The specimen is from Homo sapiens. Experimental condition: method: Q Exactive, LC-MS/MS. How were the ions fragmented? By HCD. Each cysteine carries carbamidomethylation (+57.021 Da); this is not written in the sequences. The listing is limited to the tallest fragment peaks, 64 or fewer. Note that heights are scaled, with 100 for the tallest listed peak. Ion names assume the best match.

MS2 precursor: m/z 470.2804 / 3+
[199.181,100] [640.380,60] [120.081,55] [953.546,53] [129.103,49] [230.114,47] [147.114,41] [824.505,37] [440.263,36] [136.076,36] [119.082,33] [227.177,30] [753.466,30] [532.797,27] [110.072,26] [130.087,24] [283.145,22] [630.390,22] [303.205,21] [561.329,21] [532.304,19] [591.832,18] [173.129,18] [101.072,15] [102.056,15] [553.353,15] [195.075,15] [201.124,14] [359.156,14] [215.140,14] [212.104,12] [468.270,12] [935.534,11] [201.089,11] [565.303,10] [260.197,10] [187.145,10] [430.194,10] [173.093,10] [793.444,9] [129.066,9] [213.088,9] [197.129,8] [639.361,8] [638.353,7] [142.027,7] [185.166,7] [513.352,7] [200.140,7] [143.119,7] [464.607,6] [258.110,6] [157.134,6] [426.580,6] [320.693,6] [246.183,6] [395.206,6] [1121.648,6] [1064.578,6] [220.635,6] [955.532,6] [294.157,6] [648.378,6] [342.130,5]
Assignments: {"101.072": "immonium Q", "102.056": "immonium E", "110.072": "immonium H", "129.103": "y1-H2O", "130.087": "y1-NH3", "147.114": "y1", "173.093": "internal EA-CO", "173.129": "internal LS-CO", "187.145": "internal LT-CO", "197.129": "internal LT-H2O", "199.181": "a2", "201.089": "internal EA", "201.124": "internal LS", "212.104": "internal TQ-H2O", "215.140": "internal LT", "220.635": "y4++", "227.177": "b2", "230.114": "internal TQ", "246.183": "y2", "258.110": "internal QE", "294.157": "internal HGV", "303.205": "y3", "320.693": "y6++", "359.156": "internal TQE", "395.206": "internal SIHG", "430.194": "internal TQEA", "440.263": "y4", "464.607": "parent-NH3+++", "468.270": "y9-H2O++", "532.304": "y10-H2O++", "532.797": "y10-NH3++", "553.353": "y5", "591.832": "y11++", "638.353": "b6-H2O", "639.361": "y12-H2O++", "640.380": "y6", "648.378": "y12++", "753.466": "y7", "824.505": "y8", "935.534": "y9-H2O", "953.546": "y9", "1064.578": "y10-NH3"}
Plausible peptides:
#1 LLTQEALSIHGVK (very high)
Modified residues: none; Formula: C63H109N17O19; Theoretical neutral mass: 1407.8086 Da; Protein match: Delta-1-pyrroline-5-carboxylate synthase (ALDH18A1, P54886); Residues: 518-530; Taxon: Homo sapiens